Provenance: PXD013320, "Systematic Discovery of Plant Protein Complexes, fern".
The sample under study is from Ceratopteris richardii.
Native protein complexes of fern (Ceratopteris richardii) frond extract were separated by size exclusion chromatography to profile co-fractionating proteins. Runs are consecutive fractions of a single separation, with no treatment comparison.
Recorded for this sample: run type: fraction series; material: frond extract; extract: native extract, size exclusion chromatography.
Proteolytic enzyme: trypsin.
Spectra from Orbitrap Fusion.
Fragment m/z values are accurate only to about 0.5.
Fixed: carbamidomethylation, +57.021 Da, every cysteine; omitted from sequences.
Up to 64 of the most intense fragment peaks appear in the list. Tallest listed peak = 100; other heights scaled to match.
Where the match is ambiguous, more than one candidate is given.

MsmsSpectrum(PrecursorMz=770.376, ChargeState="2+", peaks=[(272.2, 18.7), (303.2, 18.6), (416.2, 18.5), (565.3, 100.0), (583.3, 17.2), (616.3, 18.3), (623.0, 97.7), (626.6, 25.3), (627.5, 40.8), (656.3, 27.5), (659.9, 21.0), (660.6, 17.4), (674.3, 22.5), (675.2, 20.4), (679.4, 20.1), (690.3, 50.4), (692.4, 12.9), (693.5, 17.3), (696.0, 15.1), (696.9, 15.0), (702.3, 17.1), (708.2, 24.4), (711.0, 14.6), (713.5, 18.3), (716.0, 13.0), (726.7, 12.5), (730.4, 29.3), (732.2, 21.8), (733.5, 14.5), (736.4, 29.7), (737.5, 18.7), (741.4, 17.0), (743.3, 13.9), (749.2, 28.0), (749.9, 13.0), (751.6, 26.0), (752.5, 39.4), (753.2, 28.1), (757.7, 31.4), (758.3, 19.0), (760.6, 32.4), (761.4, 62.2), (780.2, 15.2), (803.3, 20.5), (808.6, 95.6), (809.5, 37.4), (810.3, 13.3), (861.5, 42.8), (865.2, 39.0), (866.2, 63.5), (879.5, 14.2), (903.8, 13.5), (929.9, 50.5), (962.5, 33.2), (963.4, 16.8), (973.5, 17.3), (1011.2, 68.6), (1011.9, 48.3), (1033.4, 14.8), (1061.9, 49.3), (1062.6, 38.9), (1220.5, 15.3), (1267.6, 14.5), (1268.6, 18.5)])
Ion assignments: 303.2: y3; 416.2: y4; 616.3: y6; 656.3: y12^2; 679.4: b6; 730.4: y7; 761.4: prec-H2O^2; 861.5: y8; 962.5: y9; 963.4: y9 M+1; 1011.2: b9; 1033.4: y10; 1220.5: b11-NH3
First choice: IDYDATMNSLIAGR 99%
Chemical formula: C65H106N18O23S
Explained intensity: 21%
Bonds covered: 9 of 13
Source protein: Divinyl chlorophyllide a 8-vinyl-reductase, chloroplastic (KP509_11G033800, A0A8T2TNN2)
Position in protein: 188-201
Protein's organism: Ceratopteris richardii